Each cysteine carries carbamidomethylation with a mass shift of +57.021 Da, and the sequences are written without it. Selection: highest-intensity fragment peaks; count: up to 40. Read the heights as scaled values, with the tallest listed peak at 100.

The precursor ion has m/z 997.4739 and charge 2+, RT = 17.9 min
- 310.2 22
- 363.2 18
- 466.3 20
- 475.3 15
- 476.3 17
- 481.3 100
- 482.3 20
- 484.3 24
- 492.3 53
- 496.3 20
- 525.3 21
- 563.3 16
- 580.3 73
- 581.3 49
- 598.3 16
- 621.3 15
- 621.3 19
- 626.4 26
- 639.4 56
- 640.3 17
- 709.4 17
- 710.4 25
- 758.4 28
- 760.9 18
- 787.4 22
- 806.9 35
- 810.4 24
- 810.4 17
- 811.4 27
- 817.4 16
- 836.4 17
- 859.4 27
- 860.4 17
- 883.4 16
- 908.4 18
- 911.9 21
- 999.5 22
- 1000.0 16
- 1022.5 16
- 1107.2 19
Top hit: LYSQFTSDELTEVGNYK, 0.99
Mods: none
Monoisotopic mass: 1992.9317 Da
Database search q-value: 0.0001
Neutral mass: 1992.933 Da
Residues the ladder does not order: L1-Y2, S3-Q4, T6-T11, G14-N15, Y16-K17
Peak annotations:
310.2	y2
475.3	b4-NH3
481.3	y4
482.3	y4 13C
492.3	b4
563.3	y5-NH3
580.3	y5
621.3	b5-H2O
639.4	b5
640.3	b5 13C
709.4	y6
806.9	y14-H2O 2+
810.4	y7 or b7-NH3
859.4	y15 2+

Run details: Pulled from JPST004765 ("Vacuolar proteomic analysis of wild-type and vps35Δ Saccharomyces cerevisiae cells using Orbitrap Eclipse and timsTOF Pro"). The specimen is from Saccharomyces cerevisiae. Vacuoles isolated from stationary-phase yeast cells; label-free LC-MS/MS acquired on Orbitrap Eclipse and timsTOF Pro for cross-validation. Conditions of this sample: strain: BY4741; material: isolated vacuoles; genotype: vps35 deletion; time: stationary phase. Proteins were cut into peptides with trypsin. Fragments were measured at unit resolution, so match them within 0.5 m/z.